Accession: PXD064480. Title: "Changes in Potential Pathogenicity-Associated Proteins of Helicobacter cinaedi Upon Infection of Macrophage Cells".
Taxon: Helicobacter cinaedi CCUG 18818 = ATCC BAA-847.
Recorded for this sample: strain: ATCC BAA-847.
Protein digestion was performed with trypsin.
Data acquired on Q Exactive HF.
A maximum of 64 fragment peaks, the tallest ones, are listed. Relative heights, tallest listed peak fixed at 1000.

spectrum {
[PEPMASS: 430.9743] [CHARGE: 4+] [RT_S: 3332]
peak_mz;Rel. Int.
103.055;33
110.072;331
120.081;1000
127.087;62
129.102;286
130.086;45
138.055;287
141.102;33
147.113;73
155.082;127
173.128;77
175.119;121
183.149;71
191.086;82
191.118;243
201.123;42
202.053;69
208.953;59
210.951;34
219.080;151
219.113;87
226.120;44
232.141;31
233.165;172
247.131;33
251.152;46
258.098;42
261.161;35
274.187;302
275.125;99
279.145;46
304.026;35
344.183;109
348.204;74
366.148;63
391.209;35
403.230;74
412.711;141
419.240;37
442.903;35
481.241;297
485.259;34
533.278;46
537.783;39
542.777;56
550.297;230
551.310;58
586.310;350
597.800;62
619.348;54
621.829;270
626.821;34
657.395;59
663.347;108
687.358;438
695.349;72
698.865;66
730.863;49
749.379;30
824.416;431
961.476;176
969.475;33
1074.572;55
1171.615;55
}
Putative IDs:
  IFAM[Oxidation]APIHHHFEVR - very high
Elemental formula: C80H117N23O18S
Calculated mass: 1719.8668 Da
Intensity explained: 75%
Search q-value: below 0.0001
Protein: Phospho-N-acetylmuramoyl-pentapeptide-transferase (mraY, A0AAI8MKL1)
Species: Helicobacter cinaedi
Neutral mass: 1719.868 Da
Identified fragments: 110.07 = imm H, 120.08 = imm F, 175.12 = y1, 191.09 = int(AM[Oxidation]-CO), 191.12 = int(FA-CO), 219.08 = int(AM[Oxidation]), 219.11 = int(FA), 233.17 = a2, 247.13 = int(HH-CO), 251.15 = int(IH), 261.16 = b2, 274.19 = y2, 275.13 = int(HH), 344.18 = y5^2, 348.20 = int(PIH), 366.15 = int(FAM[Oxidation]), 391.21 = y9^3, 403.23 = y3, 412.71 = y6^2, 419.24 = int(APIH), 481.24 = y7^2, 485.26 = int(PIHH), 533.28 = y4-NH3, 537.78 = y8^2, 550.30 = y4, 586.31 = y9^2, 621.83 = y10^2, 663.35 = y11-CH4SO^2, 687.36 = y5, 695.35 = y11^2, 698.87 = y12-CH4SO^2, 730.86 = y12^2, 824.42 = y6, 961.48 = y7, 1171.62 = y9